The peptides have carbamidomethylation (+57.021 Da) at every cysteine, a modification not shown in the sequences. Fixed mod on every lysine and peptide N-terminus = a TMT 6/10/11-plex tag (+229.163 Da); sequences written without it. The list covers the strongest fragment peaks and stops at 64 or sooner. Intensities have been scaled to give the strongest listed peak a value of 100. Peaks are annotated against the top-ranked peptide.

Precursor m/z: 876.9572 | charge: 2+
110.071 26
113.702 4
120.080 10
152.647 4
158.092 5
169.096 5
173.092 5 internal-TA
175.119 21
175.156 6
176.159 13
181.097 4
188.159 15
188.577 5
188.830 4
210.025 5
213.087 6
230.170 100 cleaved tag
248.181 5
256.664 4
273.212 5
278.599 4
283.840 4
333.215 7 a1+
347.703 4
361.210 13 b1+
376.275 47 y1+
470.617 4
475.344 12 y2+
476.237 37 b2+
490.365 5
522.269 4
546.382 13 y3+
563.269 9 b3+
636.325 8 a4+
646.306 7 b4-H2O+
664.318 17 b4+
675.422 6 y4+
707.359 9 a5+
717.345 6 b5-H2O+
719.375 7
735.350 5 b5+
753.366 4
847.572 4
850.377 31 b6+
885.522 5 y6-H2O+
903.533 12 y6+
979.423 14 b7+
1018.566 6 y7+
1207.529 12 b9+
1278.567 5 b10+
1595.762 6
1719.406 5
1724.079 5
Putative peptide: MDSTAN[Deamidated]EVEAVK (0.99)
Formula: C68[13C]8H127N15[15N]2O27S; Calculated mass: 1751.9017 Da; Precursor error: -1.1 ppm; Intensity explained: 66%; Cleavages seen: 11 of 11; Taxon: Homo sapiens; Neutral mass: 1751.900 Da; Stretches of unproven order: none

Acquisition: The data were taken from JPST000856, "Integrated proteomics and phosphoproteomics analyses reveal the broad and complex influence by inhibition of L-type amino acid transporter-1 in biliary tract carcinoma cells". Species: Homo sapiens. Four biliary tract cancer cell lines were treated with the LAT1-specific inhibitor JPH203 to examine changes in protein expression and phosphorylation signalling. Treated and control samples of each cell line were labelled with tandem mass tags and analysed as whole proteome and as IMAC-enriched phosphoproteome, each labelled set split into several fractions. The sample: strain: KKU-213; material: biliary tract cancer cells; extract: whole proteome. Protease: trypsin. The peptides were measured on Q Exactive.